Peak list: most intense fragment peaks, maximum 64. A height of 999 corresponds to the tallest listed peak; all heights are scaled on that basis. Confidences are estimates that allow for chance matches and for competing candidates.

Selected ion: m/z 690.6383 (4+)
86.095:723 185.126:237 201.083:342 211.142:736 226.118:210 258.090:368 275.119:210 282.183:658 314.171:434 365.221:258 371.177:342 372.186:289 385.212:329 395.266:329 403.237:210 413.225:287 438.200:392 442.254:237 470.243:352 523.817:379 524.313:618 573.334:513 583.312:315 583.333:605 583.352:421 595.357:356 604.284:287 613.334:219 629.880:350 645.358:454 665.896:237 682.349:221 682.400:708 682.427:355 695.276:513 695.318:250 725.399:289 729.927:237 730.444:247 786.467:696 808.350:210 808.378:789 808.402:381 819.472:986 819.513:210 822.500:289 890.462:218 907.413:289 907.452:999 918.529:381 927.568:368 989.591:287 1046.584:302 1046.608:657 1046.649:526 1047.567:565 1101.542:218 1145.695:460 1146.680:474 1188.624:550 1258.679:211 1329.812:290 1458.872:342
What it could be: {"GPAPDPC[+57.0215]LVPLALEALVGAVHVLHASR": 0.98}
Elemental formula: C124H203N35O34S
Calculated monoisotopic mass: 2758.4952 Da
Explained intensity: 48%
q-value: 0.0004
Protein match: Neurobeachin-like protein 2 (NBEAL2, Q6ZNJ1)
Position in protein: 239-265
Taxon: Homo sapiens
Measured neutral mass: 2758.524 Da
Residues whose order the peaks leave open: G1-A3, P4-D5, P6-C7, P10-A12, L13-A15, G18-A19, H24-R27
Fragment ions:
86.095 723 imm L/I
185.126 237 unknown
201.083 342 unknown
211.142 736 unknown
226.118 210 b3
258.090 368 unknown
275.119 210 unknown
282.183 658 int(PLA)
314.171 434 int(ALE)
365.221 258 unknown
371.177 342 int(PC[+57.0215]L)
372.186 289 unknown
385.212 329 int(ALEA)
395.266 329 int(PLAL)
403.237 210 unknown
413.225 287 unknown
438.200 392 b5
442.254 237 unknown
470.243 352 y4
523.817 379 unknown
524.313 618 int(PLALE)
573.334 513 y11++
583.312 315 unknown
583.333 605 y5
583.352 421 unknown
595.357 356 unknown
604.284 287 unknown
613.334 219 unknown
629.880 350 y12++
645.358 454 unknown
665.896 237 unknown
682.349 221 unknown
682.400 708 y6
682.427 355 unknown
695.276 513 b7
695.318 250 unknown
725.399 289 unknown
729.927 237 unknown
730.444 247 unknown
786.467 696 y15++
808.350 210 unknown
808.378 789 b8
808.402 381 unknown
819.472 986 y7
819.513 210 unknown
822.500 289 unknown
890.462 218 unknown
907.413 289 unknown
907.452 999 b9
918.529 381 y8
927.568 368 unknown
989.591 287 unknown
1046.584 302 y10
1046.608 657 unknown
1046.649 526 unknown
1047.567 565 unknown
1101.542 218 unknown
1145.695 460 unknown
1146.680 474 unknown
1188.624 550 b12
1258.679 211 y24-H2O++
1329.812 290 unknown
1458.872 342 unknown

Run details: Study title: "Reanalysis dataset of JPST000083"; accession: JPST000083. Species of origin: Homo sapiens. Sample details: strain: 414C2 induced pluripotent stem cell line; material: cells. Proteolysis: trypsin. MS/MS acquired on TripleTOF 5600.